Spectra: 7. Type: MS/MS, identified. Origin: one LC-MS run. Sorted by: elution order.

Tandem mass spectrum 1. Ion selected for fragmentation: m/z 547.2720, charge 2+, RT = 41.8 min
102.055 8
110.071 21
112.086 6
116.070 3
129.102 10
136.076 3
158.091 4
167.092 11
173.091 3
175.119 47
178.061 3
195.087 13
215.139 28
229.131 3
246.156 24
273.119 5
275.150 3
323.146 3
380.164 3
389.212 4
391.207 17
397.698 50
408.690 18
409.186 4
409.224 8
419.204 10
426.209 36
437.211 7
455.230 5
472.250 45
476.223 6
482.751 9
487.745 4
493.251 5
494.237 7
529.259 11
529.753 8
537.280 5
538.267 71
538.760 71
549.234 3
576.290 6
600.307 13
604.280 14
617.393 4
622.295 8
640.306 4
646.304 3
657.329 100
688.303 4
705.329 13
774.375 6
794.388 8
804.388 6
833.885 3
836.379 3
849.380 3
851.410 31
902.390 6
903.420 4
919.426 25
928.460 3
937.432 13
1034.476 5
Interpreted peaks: y1 +R = 175.119 | y2 +A = 246.156 | y4 +PE = 472.250 | y5 +Q = 600.307 | y6 +G = 657.329 | y7 +H = 794.388 | y7 2+ = 397.698 | y8 +G = 851.410 | y8 2+ = 426.209 | y9 2+ +L = 482.751 | b4 = 437.211 | b5 +G = 494.237 | b6 +Q = 622.295 | b9 +PEA = 919.426 | y1-NH3 = 158.091 | y2-NH3 = 229.131 | y6-NH3 = 640.306 | b4-H2O = 419.204 | b5-H2O = 476.223 | b6-H2O = 604.280 | a1 = 102.055 | a2 = 215.139 | precursor-H2O 2+ = 538.267 | precursor-NH3 2+ = 538.760 | internal GH-CO = 167.092 | internal GH = 195.087 | internal HGQ = 323.146 | internal GHGQ = 380.164 | imm. H = 110.071 | imm. R-NH3 = 112.086
Proposed sequence: ELGHGQPEAR, 0.99
Theoretical neutral mass: 1092.5312 Da
Mass error: -1.6 ppm
From protein: Histone deacetylase 7 (HDAC7, Q8WUI4)
Residues: 428-437
Stretches of unproven order: P7-E8

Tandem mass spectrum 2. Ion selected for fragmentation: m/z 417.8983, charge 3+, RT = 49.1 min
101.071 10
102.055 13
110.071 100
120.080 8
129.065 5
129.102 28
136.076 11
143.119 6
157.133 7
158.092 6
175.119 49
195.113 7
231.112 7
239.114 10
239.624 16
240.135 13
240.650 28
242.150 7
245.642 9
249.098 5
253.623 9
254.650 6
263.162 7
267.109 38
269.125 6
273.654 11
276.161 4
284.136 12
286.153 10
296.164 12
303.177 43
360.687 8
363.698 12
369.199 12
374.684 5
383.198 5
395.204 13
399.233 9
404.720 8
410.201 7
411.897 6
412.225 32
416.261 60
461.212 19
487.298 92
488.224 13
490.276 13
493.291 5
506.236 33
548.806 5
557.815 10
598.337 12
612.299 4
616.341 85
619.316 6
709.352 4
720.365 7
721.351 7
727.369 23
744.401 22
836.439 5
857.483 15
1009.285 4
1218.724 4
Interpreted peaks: y1 +R = 175.119 | y2 +Q = 303.177 | y3 +L = 416.261 | y4 +A = 487.298 | y5 +E = 616.341 | y6 +Q = 744.401 | y7 +L = 857.483 | y8 2+ +K = 493.291 | y9 2+ +E = 557.815 | b2 +HE = 267.109 | b3 +K = 395.204 | b4 2+ +L = 254.650 | b6 2+ +QE = 383.198 | y1-NH3 = 158.092 | y2-NH3 = 286.153 | y3-NH3 = 399.233 | y6-NH3 = 727.369 | y6-H2O 2+ = 363.698 | y9-H2O 2+ = 548.806 | b2-H2O = 249.098 | b4-H2O = 490.276 | b4-H2O 2+ = 245.642 | b5-NH3 = 619.316 | b6-NH3 2+ = 374.684 | b7-NH3 2+ = 410.201 | a2 = 239.114 | precursor-H2O 3+ = 411.897 | precursor-NH3 3+ = 412.225 | internal LQ = 242.150 | imm. Q = 101.071 | imm. E = 102.055 | imm. H = 110.071
Proposed sequence: HEKLQEALQR, 0.99
Theoretical neutral mass: 1250.6731 Da
Mass error: -0.1 ppm
From protein: Rho GTPase-activating protein 4 (ARHGAP4, P98171)
Residues: 461-470
Stretches of unproven order: none

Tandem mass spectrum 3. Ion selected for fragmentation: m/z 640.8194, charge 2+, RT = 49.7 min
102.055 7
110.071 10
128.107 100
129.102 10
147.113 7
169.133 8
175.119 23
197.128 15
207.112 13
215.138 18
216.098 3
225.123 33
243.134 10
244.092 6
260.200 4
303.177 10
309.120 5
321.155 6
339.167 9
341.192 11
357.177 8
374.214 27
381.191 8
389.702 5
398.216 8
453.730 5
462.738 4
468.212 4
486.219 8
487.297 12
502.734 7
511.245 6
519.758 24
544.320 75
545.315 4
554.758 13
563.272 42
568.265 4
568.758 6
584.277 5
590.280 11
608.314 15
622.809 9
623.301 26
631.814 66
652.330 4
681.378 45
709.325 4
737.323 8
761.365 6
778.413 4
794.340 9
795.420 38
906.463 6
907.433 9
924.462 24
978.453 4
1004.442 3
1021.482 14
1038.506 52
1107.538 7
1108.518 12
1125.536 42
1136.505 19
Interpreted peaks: y1 +R = 175.119 | y2 +Q = 303.177 | y3 +A = 374.214 | y4 +I = 487.297 | y5 +G = 544.320 | y6 +H = 681.378 | y6 2+ = 341.192 | y7 +N = 795.420 | y7 2+ = 398.216 | y8 +E = 924.462 | y8 2+ = 462.738 | y9 +N = 1038.506 | y9 2+ = 519.758 | y10 +S = 1125.536 | y10 2+ = 563.272 | b2 +(ac)-LS = 243.134 | b3 +N = 357.177 | b4 +E = 486.219 | b6 +NH = 737.323 | b7 +G = 794.340 | b8 +I = 907.433 | b9 +A = 978.453 | y7-NH3 2+ = 389.702 | y8-H2O 2+ = 453.730 | y9-NH3 = 1021.482 | y9-NH3 2+ = 511.245 | y10-H2O = 1107.538 | y10-NH3 = 1108.518 | y10-NH3 2+ = 554.758 | b2-H2O = 225.123 | b3-H2O = 339.167 | b4-H2O = 468.212 | a1 = 128.107 | a2 = 215.138 | a6 = 709.325 | precursor-H2O 2+ = 631.814 | internal NE-CO = 216.098 | internal NE = 244.092 | imm. E = 102.055 | imm. H = 110.071
Proposed sequence: (ac)-LSNENHGIAQR, 0.99
Theoretical neutral mass: 1279.6269 Da
Mass error: -2.1 ppm
From protein: Inter-alpha-trypsin inhibitor heavy chain H2 (ITIH2, P19823)
Residues: 465-475
Stretches of unproven order: none

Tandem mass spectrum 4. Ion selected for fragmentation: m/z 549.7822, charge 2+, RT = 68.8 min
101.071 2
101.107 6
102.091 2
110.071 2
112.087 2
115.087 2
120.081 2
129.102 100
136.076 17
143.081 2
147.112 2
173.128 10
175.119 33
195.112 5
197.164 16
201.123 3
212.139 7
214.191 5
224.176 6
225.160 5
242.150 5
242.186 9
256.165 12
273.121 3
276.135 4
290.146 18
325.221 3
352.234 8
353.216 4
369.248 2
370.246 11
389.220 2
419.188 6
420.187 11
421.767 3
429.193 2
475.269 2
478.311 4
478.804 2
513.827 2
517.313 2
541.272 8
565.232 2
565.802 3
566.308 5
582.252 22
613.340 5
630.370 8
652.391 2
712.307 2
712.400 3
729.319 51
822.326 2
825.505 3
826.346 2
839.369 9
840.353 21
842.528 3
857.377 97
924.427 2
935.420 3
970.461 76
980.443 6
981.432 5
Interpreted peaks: y1 +R = 175.119 | y2 +D = 290.146 | y3 +E = 419.188 | y4 +Y = 582.252 | y5 +F = 729.319 | y6 +Q = 857.377 | y6 2+ = 429.193 | y7 +L = 970.461 | b2 +KL = 242.186 | b3 +Q = 370.246 | b4 +F = 517.313 | y2-NH3 = 273.121 | y6-H2O = 839.369 | y6-NH3 = 840.353 | y6-H2O 2+ = 420.187 | b2-H2O = 224.176 | b2-NH3 = 225.160 | b3-H2O = 352.234 | b3-NH3 = 353.216 | a1 = 101.107 | a2 = 214.191 | precursor-NH3 2+ = 541.272 | internal LQ = 242.150 | internal QF = 276.135 | internal LQF = 389.220 | imm. Q = 101.071 | imm. R-NH3 = 112.087 | imm. F = 120.081 | imm. Y = 136.076
Proposed sequence: KLQFYEDR, 0.99
Theoretical neutral mass: 1097.5506 Da
Mass error: -0.6 ppm
Stretches of unproven order: none

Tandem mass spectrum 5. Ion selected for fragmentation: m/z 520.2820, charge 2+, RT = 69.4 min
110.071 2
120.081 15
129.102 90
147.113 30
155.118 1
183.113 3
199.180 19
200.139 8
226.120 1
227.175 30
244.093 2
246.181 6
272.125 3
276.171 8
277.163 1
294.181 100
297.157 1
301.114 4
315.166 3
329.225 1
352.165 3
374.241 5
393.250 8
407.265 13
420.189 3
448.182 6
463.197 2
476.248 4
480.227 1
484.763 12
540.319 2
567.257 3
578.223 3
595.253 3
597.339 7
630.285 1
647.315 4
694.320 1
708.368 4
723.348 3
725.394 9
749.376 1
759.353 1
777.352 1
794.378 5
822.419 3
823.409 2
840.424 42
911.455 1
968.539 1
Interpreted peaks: y1 +K = 147.113 | y2 +V = 246.181 | y3 +F = 393.250 | y4 +F = 540.319 | y5 +G = 597.339 | y6 +Q = 725.394 | y7 +D = 840.424 | y8 2+ +K = 484.763 | b2 +AK = 200.139 | b3 +D = 315.166 | b6 +QGF = 647.315 | b7 +F = 794.378 | y1-H2O = 129.102 | y6-NH3 = 708.368 | y7-H2O = 822.419 | y8-NH3 2+ = 476.248 | b2-NH3 = 183.113 | b3-H2O = 297.157 | b6-NH3 = 630.285 | b7-NH3 = 777.352 | internal DQG = 301.114 | internal GFF = 352.165 | internal DQGF = 448.182 | internal QGFF = 480.227 | imm. F = 120.081
Proposed sequence: AKDQGFFVK, 0.99
Theoretical neutral mass: 1038.5498 Da
Mass error: -0.4 ppm
From protein: Neutral alpha-glucosidase C (GANC, Q8TET4)
Residues: 452-460
Stretches of unproven order: none

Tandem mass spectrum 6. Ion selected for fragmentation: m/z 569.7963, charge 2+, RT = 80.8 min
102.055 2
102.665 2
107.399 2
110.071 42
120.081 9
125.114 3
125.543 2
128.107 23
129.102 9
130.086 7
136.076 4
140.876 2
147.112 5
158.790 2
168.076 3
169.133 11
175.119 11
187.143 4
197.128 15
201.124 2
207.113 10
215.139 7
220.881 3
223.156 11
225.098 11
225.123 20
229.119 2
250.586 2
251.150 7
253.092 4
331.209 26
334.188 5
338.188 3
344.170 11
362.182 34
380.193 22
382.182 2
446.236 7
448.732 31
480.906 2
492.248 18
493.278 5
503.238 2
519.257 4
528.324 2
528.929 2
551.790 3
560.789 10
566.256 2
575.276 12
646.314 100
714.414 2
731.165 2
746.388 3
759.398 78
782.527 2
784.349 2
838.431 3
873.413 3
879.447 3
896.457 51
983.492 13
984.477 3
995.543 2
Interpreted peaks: y1 +R = 175.119 | y3 +VG = 331.209 | y4 +D = 446.236 | y5 +E = 575.276 | y6 +A = 646.314 | y7 +I = 759.398 | y8 +H = 896.457 | y8 2+ = 448.732 | y9 +S = 983.492 | y9 2+ = 492.248 | b3 +(ac)-LSH = 380.193 | b4 +I = 493.278 | b2-H2O = 225.123 | b3-H2O = 362.182 | a1 = 128.107 | a2 = 215.139 | precursor-H2O 2+ = 560.789 | internal HI-CO = 223.156 | internal SH = 225.098 | internal HI = 251.150 | imm. E = 102.055 | imm. H = 110.071
Proposed sequence: (ac)-LSHIAEDVGR, 0.99
Theoretical neutral mass: 1137.5778 Da
Mass error: +0.2 ppm
From protein: Rho GTPase-activating protein 4 (ARHGAP4, P98171)
Residues: 132-141
Stretches of unproven order: V8-G9

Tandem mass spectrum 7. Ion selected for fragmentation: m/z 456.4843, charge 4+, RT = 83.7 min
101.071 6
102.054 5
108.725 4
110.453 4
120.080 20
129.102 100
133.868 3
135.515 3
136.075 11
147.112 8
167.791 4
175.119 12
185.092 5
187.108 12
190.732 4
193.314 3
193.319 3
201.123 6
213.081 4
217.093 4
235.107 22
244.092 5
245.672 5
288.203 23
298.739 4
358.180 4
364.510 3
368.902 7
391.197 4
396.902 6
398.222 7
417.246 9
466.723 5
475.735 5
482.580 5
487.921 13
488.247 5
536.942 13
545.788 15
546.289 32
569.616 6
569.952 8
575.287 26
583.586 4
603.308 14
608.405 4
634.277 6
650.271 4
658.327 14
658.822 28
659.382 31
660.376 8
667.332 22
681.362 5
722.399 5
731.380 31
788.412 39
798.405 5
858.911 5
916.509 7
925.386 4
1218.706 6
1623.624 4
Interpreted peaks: y1 +R = 175.119 | y2 +L = 288.203 | y3 +E = 417.246 | y4 +E = 546.289 | y6 +EL = 788.412 | y7 +K = 916.509 | y9 2+ +SS = 545.788 | y10 2+ +D = 603.308 | y11 2+ +Q = 667.332 | y12 2+ +K = 731.380 | y12 3+ = 487.921 | y13 3+ +F = 536.942 | y14 3+ +D = 575.287 | y11-H2O 2+ = 658.327 | y11-NH3 2+ = 658.822 | a2 = 187.108 | internal QD = 244.092 | internal DFK = 391.197 | imm. Q = 101.071 | imm. E = 102.054 | imm. F = 120.080
Proposed sequence: VDFKQDSSKELEELR, 0.99
Theoretical neutral mass: 1821.9109 Da
Mass error: -1.5 ppm
From protein: Spliceosome associated factor 3, U4/U6 recycling protein (SART3, Q15020)
Residues: 432-446
Stretches of unproven order: E10-L11

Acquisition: In terms of species, the sample is from Homo sapiens. The digest was prepared with trypsin. These are HCD spectra.